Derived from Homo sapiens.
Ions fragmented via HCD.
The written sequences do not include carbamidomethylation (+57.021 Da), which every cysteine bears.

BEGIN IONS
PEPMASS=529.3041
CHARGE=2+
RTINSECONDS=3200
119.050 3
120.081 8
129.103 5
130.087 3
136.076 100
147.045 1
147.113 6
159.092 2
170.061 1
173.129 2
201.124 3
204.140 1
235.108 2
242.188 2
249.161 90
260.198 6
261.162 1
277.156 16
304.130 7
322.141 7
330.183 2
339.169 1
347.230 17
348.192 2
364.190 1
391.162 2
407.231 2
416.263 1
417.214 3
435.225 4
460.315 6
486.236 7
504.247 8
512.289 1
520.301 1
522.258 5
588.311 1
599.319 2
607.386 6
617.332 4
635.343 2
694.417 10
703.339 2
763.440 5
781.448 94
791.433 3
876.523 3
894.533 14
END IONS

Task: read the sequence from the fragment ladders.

Precursor record: m/z 529.3041 | charge 2+ | neutral mass 1056.594 Da.

y series, read from the C-terminus, starting from water plus a proton (19.018):
y1 147.113: +128.095 = K
y2 260.198: +113.085 = L/I
y3 347.230: +87.032 = S
y4 460.315: +113.085 = L/I
y5 607.386: +147.071 = F
y6 694.417: +87.031 = S
y7 781.448: +87.031 = S
y8 894.533: +113.085 = L/I
From the end of the y ladder to the whole peptide (MH+): 163.07 = Y

With a proton (1.007) as the starting point, the b ladder from the N-terminus reads:
b2 277.156: +276.149 = possibly L/I + Y
b3 364.190: +87.034 = S

The spectrum is assigned to YLSSFLSLK, calculated mass 1056.586 Da. These steps cannot tell L from I.

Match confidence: almost certain
Fragment assignments:
| m/z | ion |
|---|---|
| 120.081 | immonium F |
| 129.103 | y1-H2O |
| 130.087 | y1-NH3 |
| 136.076 | immonium Y |
| 147.113 | y1 |
| 173.129 | internal LS-CO |
| 201.124 | internal LS |
| 235.108 | internal SF |
| 242.188 | y2-H2O |
| 249.161 | a2 |
| 260.198 | y2 |
| 261.162 | internal FL |
| 277.156 | b2 |
| 304.130 | internal SSF-H2O |
| 322.141 | internal SSF |
| 330.183 | internal SFL-H2O |
| 347.230 | y3 |
| 348.192 | internal SFL |
| 364.190 | b3 |
| 435.225 | internal LSSF |
| 460.315 | y4 |
| 520.301 | parent-H2O^2 |
| 607.386 | y5 |
| 694.417 | y6 |
| 763.440 | y7-H2O |
| 781.448 | y7 |
| 876.523 | y8-H2O |
| 894.533 | y8 |